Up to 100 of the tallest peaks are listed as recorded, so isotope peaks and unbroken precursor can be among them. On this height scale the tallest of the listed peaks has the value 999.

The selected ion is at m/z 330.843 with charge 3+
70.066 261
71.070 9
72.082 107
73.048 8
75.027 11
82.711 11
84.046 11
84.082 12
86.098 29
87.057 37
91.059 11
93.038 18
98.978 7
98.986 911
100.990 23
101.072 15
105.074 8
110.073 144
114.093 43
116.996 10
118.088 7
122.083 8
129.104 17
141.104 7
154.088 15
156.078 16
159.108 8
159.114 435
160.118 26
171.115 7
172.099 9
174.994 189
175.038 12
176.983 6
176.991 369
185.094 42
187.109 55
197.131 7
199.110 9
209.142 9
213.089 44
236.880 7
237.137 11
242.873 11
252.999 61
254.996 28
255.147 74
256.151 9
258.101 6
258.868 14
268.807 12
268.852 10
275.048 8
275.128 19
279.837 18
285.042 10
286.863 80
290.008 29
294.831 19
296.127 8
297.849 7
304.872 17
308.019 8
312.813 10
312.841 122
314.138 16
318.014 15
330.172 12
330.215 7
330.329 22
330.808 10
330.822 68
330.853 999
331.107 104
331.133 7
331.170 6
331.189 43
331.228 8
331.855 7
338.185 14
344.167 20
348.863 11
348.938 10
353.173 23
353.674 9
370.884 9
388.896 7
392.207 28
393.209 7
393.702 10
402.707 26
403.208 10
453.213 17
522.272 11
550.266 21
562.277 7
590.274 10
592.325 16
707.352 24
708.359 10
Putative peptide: SVPDTVHHV (confidence 99%)
Theoretical neutral mass: 989.4930 Da | Share of listed intensity explained: 26% | Backbone bonds with an ion: 6 of 8 | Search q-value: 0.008 | Neutral mass: 989.507 Da
Annotation: 159.114 -> a2; 70.066 -> P immonium; 110.073 -> H immonium; 72.082 -> V immonium; 255.147 -> y2; 187.109 -> b2; 392.207 -> y3; 402.707 -> y7++; 160.118 -> a2 M+1; 707.352 -> y6; 550.266 -> int PDTVH; 453.213 -> int DTVH; 314.138 -> int PDT; 592.325 -> y5; 338.185 -> int TVH; 268.807 -> y7+++; 237.137 -> y2-H2O; 403.208 -> y7++ M+1; 708.359 -> y6 M+1; 393.702 -> y7-H2O++; 71.070 -> P immonium M+1; 256.151 -> y2 M+1; 296.127 -> int PDT-H2O; 118.088 -> y1; 393.209 -> y3 M+1

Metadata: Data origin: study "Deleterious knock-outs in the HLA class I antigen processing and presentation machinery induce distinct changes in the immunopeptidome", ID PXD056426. Material from Homo sapiens was analysed. Sample details: strain: HAP1; material: cultured cells; extract: HLA class I immunopeptides (W6/32 immunoprecipitation). Note that the peptides were measured with no protease digestion. Fragmentation was carried out by HCD, with Q Exactive HF as the instrument.